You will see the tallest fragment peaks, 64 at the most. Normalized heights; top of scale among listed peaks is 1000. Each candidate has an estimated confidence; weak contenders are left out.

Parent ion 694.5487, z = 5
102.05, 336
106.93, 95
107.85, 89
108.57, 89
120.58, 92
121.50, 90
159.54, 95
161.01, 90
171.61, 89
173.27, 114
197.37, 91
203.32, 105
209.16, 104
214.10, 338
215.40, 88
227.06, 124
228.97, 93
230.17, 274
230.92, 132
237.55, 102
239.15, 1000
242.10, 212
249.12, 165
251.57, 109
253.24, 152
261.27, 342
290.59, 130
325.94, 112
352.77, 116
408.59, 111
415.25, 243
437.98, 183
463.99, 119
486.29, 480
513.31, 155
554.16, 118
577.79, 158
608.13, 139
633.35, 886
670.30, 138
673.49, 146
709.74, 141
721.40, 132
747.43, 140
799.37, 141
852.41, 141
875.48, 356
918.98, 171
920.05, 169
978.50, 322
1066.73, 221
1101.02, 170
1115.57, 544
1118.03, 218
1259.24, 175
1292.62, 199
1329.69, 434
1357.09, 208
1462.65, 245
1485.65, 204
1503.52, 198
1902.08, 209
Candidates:
1) (tmt)-GQAFLEFEDEQAANNFVTLHQEHAPQIR | 0.90
Modifications: a TMT 6/10/11-plex tag on the N-terminus
Molecular formula: C151[13C]4H231N42[15N]O48
Calculated monoisotopic mass: 3467.7061 Da
Bonds covered: 9 of 27
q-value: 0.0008
Taxon: Mytilus galloprovincialis
Neutral mass: 3467.707 Da
Order not shown by the fragments: G1-Q2, L5-E6, F7-V17, T18-L19, Q21-E22, H23-A24, P25-R28
Peak annotations:
102.05, 336 "Imm-E"
106.93, 95 "?"
107.85, 89 "?"
108.57, 89 "?"
120.58, 92 "?"
121.50, 90 "?"
159.54, 95 "?"
161.01, 90 "?"
171.61, 89 "?"
173.27, 114 "?"
197.37, 91 "?"
203.32, 105 "?"
209.16, 104 "?"
214.10, 338 "?"
215.40, 88 "?"
227.06, 124 "?"
228.97, 93 "?"
230.17, 274 "tag ion"
230.92, 132 "?"
237.55, 102 "?"
239.15, 1000 "?"
242.10, 212 "?"
249.12, 165 "?"
251.57, 109 "?"
253.24, 152 "?"
261.27, 342 "?"
290.59, 130 "?"
325.94, 112 "?"
352.77, 116 "?"
408.59, 111 "?"
415.25, 243 "b(2)"
437.98, 183 "?"
463.99, 119 "?"
486.29, 480 "b(3)"
513.31, 155 "y(4)"
554.16, 118 "?"
577.79, 158 "?"
608.13, 139 "?"
633.35, 886 "b(4)"
670.30, 138 "?"
673.49, 146 "?"
709.74, 141 "?"
721.40, 132 "y(6)"
747.43, 140 "?"
799.37, 141 "?"
852.41, 141 "?"
875.48, 356 "b(6)"
918.98, 171 "?"
920.05, 169 "?"
978.50, 322 "y(8)"
1066.73, 221 "?"
1101.02, 170 "?"
1115.57, 544 "y(9)"
1118.03, 218 "?"
1259.24, 175 "?"
1292.62, 199 "?"
1329.69, 434 "y(11)"
1357.09, 208 "?"
1462.65, 245 "?"
1485.65, 204 "?"
1503.52, 198 "?"
1902.08, 209 "?"

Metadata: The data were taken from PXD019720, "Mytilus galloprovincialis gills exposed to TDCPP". The biological source of the sample is Mytilus galloprovincialis. The sample: run type: fraction series; material: gills; mixed conditions: control, solvent control (acetone) and TDCPP 10 µg/L at 7 and 28 days; extract: high pH reversed-phase peptide fraction; fraction: fraction 4. Protein digestion was performed with trypsin. MS used: LTQ Orbitrap Elite.